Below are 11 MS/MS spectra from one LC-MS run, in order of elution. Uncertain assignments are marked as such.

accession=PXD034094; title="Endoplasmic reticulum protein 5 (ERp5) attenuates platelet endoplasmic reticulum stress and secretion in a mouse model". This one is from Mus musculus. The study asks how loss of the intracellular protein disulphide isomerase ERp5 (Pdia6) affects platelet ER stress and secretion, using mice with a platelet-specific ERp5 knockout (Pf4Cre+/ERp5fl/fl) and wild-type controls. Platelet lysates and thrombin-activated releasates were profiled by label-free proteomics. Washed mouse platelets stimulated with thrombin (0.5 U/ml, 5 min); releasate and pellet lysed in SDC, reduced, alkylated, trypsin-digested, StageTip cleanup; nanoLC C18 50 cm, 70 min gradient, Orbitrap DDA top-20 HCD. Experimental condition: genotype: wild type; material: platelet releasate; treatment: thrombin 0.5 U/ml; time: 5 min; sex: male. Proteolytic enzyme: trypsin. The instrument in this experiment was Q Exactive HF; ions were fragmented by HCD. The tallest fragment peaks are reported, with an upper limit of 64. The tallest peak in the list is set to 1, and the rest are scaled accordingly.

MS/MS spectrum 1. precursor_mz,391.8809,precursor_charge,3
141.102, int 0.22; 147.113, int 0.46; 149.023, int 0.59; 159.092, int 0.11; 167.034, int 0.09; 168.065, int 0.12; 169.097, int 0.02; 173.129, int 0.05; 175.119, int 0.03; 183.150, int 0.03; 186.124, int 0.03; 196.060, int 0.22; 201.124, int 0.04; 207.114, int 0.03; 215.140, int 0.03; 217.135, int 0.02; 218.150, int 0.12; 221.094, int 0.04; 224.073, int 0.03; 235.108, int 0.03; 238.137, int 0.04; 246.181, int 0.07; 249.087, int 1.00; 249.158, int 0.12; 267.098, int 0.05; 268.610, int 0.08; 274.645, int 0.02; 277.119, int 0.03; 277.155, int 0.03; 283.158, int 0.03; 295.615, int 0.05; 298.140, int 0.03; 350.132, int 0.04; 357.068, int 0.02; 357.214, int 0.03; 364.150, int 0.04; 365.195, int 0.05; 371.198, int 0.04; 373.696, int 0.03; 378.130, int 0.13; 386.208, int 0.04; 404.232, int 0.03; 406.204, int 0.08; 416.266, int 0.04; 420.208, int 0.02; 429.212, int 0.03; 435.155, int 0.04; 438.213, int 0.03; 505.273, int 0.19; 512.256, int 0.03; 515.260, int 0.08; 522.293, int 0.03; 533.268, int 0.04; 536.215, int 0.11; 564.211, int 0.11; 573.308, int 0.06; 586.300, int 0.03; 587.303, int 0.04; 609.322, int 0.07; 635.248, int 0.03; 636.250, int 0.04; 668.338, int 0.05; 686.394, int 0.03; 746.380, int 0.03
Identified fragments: 147.113 is y1+, 246.181 is y2+, 522.293 is y4+, 609.322 is y5+, 746.380 is y6+, 373.696 is y6++, 438.213 is y7++, 283.158 is b4++, 357.214 is y3-H2O+, 505.273 is y4-NH3+, 429.212 is y7-H2O++, 141.102 is b2-H2O++, 274.645 is b4-NH3++, 386.208 is p-NH3+++, 364.150 is int SFE
Best candidate: K[+57.0215]IEHSFEVK
Certainty: 75%
Other contenders: [+57.0215]-KIEHSFEVK (15%)

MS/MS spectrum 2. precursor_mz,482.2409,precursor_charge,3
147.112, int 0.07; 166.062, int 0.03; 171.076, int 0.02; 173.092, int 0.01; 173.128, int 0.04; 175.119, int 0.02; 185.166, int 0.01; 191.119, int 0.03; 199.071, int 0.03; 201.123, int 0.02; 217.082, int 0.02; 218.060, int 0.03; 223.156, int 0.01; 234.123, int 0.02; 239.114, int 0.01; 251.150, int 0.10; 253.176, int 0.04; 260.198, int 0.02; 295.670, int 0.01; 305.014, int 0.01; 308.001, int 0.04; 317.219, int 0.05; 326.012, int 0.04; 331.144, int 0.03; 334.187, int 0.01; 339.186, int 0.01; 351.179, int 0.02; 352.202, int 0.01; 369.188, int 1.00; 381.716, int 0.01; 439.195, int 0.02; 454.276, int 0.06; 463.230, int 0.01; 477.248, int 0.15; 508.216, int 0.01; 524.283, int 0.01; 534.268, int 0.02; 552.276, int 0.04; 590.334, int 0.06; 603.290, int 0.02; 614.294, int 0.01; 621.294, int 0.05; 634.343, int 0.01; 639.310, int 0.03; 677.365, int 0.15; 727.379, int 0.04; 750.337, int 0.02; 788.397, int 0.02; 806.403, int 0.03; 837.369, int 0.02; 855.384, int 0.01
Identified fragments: 147.112 is y1+, 260.198 is y2+, 317.219 is y3+, 477.248 is y4+, 590.334 is y5+, 295.670 is y5++, 677.365 is y6+, 339.186 is y6++, 806.403 is y7+, 251.150 is b2+, 352.202 is b3+, 552.276 is b5+, 639.310 is b6+, 855.384 is b8+, 788.397 is y7-H2O+, 334.187 is b3-H2O+, 463.230 is b4-H2O+, 534.268 is b5-H2O+, 621.294 is b6-H2O+, 750.337 is b7-H2O+, 837.369 is b8-H2O+, 223.156 is a2+, 524.283 is a5+, 331.144 is int LC[+57.0215]G, 439.195 is int HTEA
Best candidate: IHTEASESLC[+57.0215]GLK
Certainty: 99%
Other contenders: -

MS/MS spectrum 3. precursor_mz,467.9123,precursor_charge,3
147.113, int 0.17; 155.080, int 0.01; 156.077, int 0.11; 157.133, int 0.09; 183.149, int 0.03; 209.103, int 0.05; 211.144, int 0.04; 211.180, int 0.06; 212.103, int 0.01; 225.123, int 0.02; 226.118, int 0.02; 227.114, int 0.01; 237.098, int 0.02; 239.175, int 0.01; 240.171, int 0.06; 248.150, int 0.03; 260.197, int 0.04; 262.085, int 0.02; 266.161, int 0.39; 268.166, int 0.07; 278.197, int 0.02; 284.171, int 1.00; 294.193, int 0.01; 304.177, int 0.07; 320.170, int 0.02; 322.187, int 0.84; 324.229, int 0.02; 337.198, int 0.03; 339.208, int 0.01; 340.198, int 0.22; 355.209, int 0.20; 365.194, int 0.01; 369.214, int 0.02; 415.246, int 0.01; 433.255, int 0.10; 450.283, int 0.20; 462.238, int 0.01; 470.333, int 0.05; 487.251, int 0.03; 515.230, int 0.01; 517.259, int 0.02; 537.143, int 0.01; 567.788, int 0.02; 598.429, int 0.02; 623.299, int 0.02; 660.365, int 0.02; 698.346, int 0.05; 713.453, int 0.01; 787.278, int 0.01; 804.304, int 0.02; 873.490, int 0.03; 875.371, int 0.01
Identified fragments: 147.113 is y1+, 260.197 is y2+, 470.333 is y4+, 598.429 is y5+, 713.453 is y6+, 873.490 is y7+, 517.259 is y8++, 567.788 is y9++, 268.166 is b2+, 369.214 is b3+, 804.304 is b6+, 515.230 is b8++, 623.299 is y10-NH3++, 787.278 is b6-NH3+, 240.171 is a2+, 462.238 is p-NH3+++
Best candidate: [+26.0157]-LQTC[+57.0215]C[+57.0215]DKPLLK
Certainty: 40%
Other contenders: -

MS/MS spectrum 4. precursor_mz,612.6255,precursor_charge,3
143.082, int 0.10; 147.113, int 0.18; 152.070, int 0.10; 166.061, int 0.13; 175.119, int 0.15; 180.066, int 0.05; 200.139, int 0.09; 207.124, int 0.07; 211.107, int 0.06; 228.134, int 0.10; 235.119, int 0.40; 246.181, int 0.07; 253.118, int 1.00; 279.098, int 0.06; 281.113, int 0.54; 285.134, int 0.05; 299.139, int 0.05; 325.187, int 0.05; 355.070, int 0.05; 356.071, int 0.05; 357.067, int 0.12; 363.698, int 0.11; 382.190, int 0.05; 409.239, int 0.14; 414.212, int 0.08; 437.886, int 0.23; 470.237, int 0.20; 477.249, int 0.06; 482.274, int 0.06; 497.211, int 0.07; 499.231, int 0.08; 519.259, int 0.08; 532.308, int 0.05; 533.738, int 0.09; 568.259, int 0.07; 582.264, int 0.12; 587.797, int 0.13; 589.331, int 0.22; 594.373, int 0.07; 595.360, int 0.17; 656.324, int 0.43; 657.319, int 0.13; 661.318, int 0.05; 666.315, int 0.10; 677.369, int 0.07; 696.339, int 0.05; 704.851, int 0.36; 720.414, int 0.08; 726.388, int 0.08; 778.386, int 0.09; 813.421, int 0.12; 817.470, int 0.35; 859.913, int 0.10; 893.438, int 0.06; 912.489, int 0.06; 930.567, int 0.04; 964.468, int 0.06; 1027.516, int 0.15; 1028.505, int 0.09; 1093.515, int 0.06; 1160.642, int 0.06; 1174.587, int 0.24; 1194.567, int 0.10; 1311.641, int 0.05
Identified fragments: no ion series assigned
Best candidate: no confident match

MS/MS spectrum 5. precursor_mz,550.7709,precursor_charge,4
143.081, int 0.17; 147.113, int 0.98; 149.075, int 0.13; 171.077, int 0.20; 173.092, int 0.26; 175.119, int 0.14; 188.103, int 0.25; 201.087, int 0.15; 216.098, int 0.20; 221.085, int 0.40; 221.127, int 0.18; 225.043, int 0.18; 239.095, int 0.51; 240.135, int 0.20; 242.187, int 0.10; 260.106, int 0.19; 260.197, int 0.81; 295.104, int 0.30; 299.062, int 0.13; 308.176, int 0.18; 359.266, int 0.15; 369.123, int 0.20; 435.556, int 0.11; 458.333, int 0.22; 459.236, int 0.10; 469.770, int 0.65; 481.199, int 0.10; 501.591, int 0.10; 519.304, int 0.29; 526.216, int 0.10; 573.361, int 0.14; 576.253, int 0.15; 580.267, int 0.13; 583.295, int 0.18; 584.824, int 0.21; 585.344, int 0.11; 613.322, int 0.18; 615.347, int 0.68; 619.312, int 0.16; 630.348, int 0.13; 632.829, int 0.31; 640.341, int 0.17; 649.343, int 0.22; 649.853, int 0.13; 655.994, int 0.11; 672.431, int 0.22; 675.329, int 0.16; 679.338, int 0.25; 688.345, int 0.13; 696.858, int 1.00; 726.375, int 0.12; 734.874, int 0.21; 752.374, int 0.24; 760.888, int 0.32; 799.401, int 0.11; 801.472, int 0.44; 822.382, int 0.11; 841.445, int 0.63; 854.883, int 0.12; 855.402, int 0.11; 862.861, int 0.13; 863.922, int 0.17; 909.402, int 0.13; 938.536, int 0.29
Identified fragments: 147.113 is y1+, 260.197 is y2+, 359.266 is y3+, 458.333 is y4+, 573.361 is y5+, 672.431 is y6+, 801.472 is y7+, 938.536 is y8+, 469.770 is y8++, 519.304 is y9++, 584.824 is y10++, 649.343 is y11++, 734.874 is y13++, 799.401 is y14++, 863.922 is y15++, 216.098 is b2+, 242.187 is y2-H2O+, 640.341 is y11-H2O++, 855.402 is y15-NH3++, 862.861 is b15-NH3++, 188.103 is a2+
Best candidate: NTEKEEGNEMVHEVDVVIK as its M+1 isotope
Certainty: 99%
Other contenders: -

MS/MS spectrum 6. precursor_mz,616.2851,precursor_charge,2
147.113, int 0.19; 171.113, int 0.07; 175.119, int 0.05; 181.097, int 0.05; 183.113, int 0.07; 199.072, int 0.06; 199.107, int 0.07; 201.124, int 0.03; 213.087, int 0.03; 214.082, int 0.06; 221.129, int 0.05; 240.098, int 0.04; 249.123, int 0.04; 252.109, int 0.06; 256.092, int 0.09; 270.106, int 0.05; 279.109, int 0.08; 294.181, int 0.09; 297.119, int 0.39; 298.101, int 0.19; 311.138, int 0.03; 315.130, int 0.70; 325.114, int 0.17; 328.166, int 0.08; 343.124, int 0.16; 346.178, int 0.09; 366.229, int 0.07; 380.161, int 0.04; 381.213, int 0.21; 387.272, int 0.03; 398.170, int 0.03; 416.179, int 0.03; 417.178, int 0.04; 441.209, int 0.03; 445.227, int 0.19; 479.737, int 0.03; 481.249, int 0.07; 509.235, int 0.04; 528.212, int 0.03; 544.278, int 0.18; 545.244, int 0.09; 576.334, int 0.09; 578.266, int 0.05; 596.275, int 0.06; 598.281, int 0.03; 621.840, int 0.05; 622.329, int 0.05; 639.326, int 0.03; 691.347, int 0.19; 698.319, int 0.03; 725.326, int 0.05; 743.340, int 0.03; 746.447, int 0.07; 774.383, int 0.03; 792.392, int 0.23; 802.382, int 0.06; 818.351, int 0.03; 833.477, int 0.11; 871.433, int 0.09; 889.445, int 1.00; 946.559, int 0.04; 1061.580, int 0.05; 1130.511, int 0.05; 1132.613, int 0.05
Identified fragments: 147.113 is y1+, 294.181 is y2+, 381.213 is y3+, 544.278 is y4+, 691.347 is y5+, 346.178 is y5++, 792.392 is y6+, 889.445 is y7+, 445.227 is y7++, 1130.511 is y10+, 199.072 is b2+, 256.092 is b3+, 343.124 is b4+, 774.383 is y6-H2O+, 871.433 is y7-H2O+, 479.737 is y8-H2O++, 325.114 is b4-H2O+, 315.130 is a4+, 171.113 is int PT-CO, 181.097 is int PT-H2O, 199.107 is int PT, 221.129 is int TF-CO, 249.123 is int TF, 311.138 is int FY, 380.161 is int FYS-H2O, 398.170 is int FYS, 596.275 is int PTFYS, 743.340 is int PTFYSF
Best candidate: TD[-18.0106]GSPTFYSFK
Certainty: 55%
Other contenders: TDGS[-18.0106]PTFYSFK (20%); T[-18.0106]DGSPTFYSFK (15%)

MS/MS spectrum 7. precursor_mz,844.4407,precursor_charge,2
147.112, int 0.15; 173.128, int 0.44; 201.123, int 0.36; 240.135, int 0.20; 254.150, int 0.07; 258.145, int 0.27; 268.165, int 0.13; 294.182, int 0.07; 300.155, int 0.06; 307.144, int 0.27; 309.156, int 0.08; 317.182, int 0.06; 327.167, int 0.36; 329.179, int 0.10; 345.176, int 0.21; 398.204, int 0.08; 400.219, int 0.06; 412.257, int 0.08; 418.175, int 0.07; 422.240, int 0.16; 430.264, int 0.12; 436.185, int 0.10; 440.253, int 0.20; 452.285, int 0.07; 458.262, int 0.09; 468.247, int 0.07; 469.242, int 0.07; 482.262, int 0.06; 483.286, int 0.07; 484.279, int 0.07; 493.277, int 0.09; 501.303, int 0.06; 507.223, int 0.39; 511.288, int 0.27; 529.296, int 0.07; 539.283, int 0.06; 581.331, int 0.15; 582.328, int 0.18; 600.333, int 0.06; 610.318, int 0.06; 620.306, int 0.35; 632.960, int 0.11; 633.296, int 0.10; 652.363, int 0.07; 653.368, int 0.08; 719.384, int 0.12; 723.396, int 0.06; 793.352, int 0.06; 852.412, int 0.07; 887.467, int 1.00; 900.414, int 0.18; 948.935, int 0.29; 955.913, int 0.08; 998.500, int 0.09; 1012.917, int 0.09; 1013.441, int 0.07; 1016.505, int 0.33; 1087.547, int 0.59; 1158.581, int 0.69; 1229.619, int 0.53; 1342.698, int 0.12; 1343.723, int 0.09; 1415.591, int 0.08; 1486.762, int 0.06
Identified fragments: 147.112 is y1+, 307.144 is y2+, 436.185 is y3+, 507.223 is y4+, 620.306 is y5+, 719.384 is y6+, 887.467 is y8+, 1016.505 is y9+, 1087.547 is y10+, 1158.581 is y11+, 1229.619 is y12+, 1342.698 is y13+, 1486.762 is y15+, 201.123 is b2+, 258.145 is b3+, 345.176 is b4+, 458.262 is b5+, 529.296 is b6+, 600.333 is b7+, 418.175 is y3-H2O+, 998.500 is y9-H2O+, 240.135 is b3-H2O+, 327.167 is b4-H2O+, 440.253 is b5-H2O+, 511.288 is b6-H2O+, 582.328 is b7-H2O+, 653.368 is b8-H2O+, 173.128 is a2+, 317.182 is a4+, 430.264 is a5+, 501.303 is a6+, 268.165 is int PAV, 329.179 is int GSLA, 452.285 is int PAVIA, 581.331 is int PAVIAE
Best candidate: SLGSLAAAEPAVIAEC[+57.0215]K as its M+1 isotope
Certainty: 99%
Other contenders: -

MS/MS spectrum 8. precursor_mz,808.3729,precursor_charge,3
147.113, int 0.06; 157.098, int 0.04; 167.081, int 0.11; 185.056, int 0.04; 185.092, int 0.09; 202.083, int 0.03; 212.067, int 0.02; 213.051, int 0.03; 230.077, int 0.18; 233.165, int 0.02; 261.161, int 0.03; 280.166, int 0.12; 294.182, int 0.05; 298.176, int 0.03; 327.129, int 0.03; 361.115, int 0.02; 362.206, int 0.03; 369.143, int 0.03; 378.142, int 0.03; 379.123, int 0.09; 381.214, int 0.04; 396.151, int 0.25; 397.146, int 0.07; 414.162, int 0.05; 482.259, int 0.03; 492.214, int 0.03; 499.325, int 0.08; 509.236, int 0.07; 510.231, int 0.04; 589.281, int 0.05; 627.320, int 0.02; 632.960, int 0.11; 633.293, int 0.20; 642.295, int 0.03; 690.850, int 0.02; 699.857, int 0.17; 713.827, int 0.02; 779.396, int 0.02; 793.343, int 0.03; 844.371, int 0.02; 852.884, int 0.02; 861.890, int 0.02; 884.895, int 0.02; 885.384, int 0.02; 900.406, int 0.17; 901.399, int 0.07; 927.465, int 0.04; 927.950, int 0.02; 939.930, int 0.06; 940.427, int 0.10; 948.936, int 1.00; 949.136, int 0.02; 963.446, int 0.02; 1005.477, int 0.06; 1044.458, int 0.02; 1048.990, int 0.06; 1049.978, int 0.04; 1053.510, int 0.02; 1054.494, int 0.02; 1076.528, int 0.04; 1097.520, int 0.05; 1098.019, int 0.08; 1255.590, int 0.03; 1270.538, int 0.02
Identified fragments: 147.113 is y1+, 294.182 is y2+, 381.214 is y3+, 482.259 is y4+, 642.295 is y5+, 844.371 is y7+, 1044.458 is y9+, 1270.538 is y11+, 713.827 is y12++, 900.406 is y15++, 948.936 is y16++, 1005.477 is y17++, 1048.990 is y18++, 1097.520 is y19++, 230.077 is b2+, 327.129 is b3+, 414.162 is b4+, 939.930 is y16-H2O++, 940.427 is y16-NH3++, 212.067 is b2-H2O+, 213.051 is b2-NH3+, 396.151 is b4-H2O+, 509.236 is b5-H2O+, 202.083 is a2+, 157.098 is int PS-CO, 167.081 is int PS-H2O, 185.092 is int PS, 280.166 is int PSL-H2O, 298.176 is int PSL, 1098.019 is y19++ isotope
Best candidate: DNPSLPPFERPEAEAMC[+57.0215]TSFK
Certainty: 99%
Other contenders: -

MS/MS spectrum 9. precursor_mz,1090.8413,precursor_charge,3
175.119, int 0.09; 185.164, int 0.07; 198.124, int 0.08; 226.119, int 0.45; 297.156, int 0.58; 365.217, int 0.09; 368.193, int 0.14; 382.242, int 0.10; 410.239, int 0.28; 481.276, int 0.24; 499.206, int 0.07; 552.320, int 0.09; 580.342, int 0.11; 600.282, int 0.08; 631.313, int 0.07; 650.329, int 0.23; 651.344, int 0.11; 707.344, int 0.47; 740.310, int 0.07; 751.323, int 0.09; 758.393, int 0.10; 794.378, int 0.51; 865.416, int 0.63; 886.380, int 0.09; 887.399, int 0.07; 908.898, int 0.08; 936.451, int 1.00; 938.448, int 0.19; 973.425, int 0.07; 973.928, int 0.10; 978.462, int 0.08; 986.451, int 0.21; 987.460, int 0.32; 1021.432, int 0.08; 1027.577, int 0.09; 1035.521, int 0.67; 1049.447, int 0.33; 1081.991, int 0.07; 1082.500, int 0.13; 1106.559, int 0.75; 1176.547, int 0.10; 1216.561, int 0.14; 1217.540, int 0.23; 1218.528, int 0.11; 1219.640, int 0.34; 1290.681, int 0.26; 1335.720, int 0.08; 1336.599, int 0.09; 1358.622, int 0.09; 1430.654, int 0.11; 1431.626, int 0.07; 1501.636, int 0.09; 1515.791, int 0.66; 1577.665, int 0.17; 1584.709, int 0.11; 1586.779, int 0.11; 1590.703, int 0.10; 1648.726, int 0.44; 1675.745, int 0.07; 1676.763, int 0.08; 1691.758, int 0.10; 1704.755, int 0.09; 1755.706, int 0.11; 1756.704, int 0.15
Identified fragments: 175.119 is y1+, 650.329 is y6+, 707.344 is y7+, 794.378 is y8+, 865.416 is y9+, 936.451 is y10+, 1035.521 is y11+, 1106.559 is y12+, 1219.640 is y13+, 1290.681 is y14+, 1515.791 is y16+, 758.393 is y16++, 1755.706 is b15+, 198.124 is int PQ-CO, 226.119 is int PQ, 297.156 is int APQ, 368.193 is int APQA, 410.239 is int PQAL, 481.276 is int PQALA, 580.342 is int PQALAV, 1756.704 is b15+ isotope
Best candidate: FC[+57.0215]QEFQH[+15.9949]YPAM[+15.9949]GGVAPQALAVAASGPGSSFR
Certainty: 20%
Other contenders: FC[+57.0215]QEFQHYP[+15.9949]AM[+15.9949]GGVAPQALAVAASGPGSSFR (15%)

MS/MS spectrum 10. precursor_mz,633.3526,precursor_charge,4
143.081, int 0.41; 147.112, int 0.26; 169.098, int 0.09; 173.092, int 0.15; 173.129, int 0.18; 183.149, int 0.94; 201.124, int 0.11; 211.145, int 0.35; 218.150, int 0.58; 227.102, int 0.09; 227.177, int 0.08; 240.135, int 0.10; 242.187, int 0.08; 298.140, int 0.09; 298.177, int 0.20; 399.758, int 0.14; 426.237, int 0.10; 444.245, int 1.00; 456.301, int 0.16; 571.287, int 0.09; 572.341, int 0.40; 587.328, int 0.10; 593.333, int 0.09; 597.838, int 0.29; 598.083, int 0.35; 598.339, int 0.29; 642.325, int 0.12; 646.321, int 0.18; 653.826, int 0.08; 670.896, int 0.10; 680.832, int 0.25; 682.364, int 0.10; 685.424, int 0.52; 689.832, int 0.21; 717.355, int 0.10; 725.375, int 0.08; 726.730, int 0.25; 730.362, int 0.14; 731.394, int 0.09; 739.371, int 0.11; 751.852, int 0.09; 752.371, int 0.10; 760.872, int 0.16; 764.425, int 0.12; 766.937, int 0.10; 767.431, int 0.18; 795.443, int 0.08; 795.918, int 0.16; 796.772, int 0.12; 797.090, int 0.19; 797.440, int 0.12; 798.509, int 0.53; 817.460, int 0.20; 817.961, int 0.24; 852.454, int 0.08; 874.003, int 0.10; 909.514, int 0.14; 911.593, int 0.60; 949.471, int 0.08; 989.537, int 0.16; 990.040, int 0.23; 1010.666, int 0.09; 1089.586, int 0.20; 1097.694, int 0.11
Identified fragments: 147.112 is y1+, 218.150 is y2+, 444.245 is y4+, 572.341 is y5+, 685.424 is y6+, 798.509 is y7+, 399.758 is y7++, 911.593 is y8+, 456.301 is y8++, 1010.666 is y9+, 1097.694 is y10+, 766.937 is y14++, 817.460 is y15++, 874.003 is y16++, 909.514 is y17++, 989.537 is y18++, 1089.586 is y20++, 726.730 is y20+++, 764.425 is y21+++, 796.772 is y22+++, 597.838 is y22++++, 143.081 is b2+, 240.135 is b3+, 201.124 is y2-NH3+, 426.237 is y4-H2O+, 169.098 is int AP, 173.092 is int TA, 183.149 is int PL-CO, 211.145 is int PL, 227.102 is int PE, 227.177 is int LL, 242.187 is int LK, 298.140 is int PEA, 298.177 is int PLS, 571.287 is int PLSLC[+57.0215], 642.325 is int PLSLC[+57.0215]A, 598.083 is y22++++ isotope, 598.339 is y22++++ 2nd isotope, 817.961 is y15++ isotope, 990.040 is y18++ isotope
Best candidate: AAPLSLC[+57.0215]ALTAVDQSVLLLKPEAK, carrying a sodium ion in place of a proton (+21.982 Da) at an undetermined site
Certainty: 90%
Other contenders: -

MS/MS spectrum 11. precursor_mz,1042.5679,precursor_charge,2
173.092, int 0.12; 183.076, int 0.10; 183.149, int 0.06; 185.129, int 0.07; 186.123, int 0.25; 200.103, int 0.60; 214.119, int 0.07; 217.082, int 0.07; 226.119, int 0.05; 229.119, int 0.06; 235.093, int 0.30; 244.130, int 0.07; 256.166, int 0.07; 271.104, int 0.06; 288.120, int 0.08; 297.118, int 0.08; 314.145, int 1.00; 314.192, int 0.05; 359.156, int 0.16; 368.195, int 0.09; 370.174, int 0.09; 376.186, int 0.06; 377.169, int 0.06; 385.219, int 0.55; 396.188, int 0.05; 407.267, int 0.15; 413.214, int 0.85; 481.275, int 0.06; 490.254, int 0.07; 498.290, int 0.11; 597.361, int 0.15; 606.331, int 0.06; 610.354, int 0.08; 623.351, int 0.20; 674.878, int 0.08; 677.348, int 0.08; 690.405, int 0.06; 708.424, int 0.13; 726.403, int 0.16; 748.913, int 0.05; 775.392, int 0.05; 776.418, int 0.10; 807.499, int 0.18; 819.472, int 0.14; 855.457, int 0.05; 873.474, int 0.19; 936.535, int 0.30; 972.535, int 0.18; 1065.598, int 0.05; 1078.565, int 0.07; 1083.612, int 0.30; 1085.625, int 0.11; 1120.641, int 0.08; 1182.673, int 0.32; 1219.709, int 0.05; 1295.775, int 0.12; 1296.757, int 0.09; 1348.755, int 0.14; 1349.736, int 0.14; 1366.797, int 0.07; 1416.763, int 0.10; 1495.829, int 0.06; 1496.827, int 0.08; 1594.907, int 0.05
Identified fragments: 235.093 is y2+, 377.169 is y4+, 490.254 is y5+, 200.103 is b2+, 314.145 is b3+, 413.214 is b4+, 623.351 is b6+, 819.472 is b8+, 1120.641 is b11+, 1219.709 is b12+, 1348.755 is b13+, 1495.829 is b14+, 1594.907 is b15+, 217.082 is y2-H2O+, 288.120 is y3-H2O+, 359.156 is y4-H2O+, 183.076 is b2-NH3+, 297.118 is b3-NH3+, 396.188 is b4-NH3+, 606.331 is b6-NH3+, 385.219 is a4+, 173.092 is int AT, 185.129 is int IA, 186.123 is int NV-CO, 214.119 is int NV, 226.119 is int AAT-H2O, 229.119 is int VE, 244.130 is int AAT, 256.166 is int IAA, 376.186 is int VEF, 407.267 is int VPLP, 498.290 is int PVSTL, 597.361 is int PVSTLV, 1496.827 is b14+ isotope
Best candidate: AQNVPLPVSTLVEFVIAATD
Certainty: 99%
Other contenders: -